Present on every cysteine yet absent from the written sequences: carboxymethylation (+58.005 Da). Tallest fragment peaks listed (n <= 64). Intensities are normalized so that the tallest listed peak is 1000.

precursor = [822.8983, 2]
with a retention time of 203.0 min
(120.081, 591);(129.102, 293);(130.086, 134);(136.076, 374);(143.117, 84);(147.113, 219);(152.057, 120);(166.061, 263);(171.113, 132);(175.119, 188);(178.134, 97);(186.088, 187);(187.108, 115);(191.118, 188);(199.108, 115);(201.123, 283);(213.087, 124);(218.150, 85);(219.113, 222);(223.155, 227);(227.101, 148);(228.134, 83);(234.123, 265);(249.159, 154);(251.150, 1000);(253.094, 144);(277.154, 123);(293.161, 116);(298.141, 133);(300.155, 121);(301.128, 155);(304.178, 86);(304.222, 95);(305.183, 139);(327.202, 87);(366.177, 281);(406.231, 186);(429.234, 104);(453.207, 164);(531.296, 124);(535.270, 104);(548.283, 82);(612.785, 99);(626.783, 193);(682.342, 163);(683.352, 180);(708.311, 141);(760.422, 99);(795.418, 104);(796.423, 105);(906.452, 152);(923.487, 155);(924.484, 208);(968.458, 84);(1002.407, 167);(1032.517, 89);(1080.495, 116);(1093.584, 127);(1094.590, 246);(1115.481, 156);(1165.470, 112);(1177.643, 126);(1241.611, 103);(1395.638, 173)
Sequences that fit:
1. FAGQM[+15.9949]GIQ[+0.9840]LFETSAK: 50%
2. FAGQ[+0.9840]M[+15.9949]GIQLFETSAK: 30%
The site of the modification is ambiguous.
Peak annotations (best match): 120.081 is Imm-F | 129.102 is y1-18 | 130.086 is y1-17 | 147.113 is y1 | 191.118 is a2 | 201.123 is y2-17 | 218.150 is y2 | 219.113 is b2 | 300.155 is GIQ[+0.9840] internal | 305.183 is y3 | 406.231 is y4 | 535.270 is y5 | 682.342 is y6 | 795.418 is y7 | 796.423 is y7 iso1 | 906.452 is y8-18 | 1241.611 is y11

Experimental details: The study's record names Callithrix jacchus and Mus musculus. Sample conditions: health: normal; time: adult; extract: postsynaptic density fraction. The protease here was trypsin. For these measurements the instrument was Q Exactive HF-X and fragmentation was done by HCD.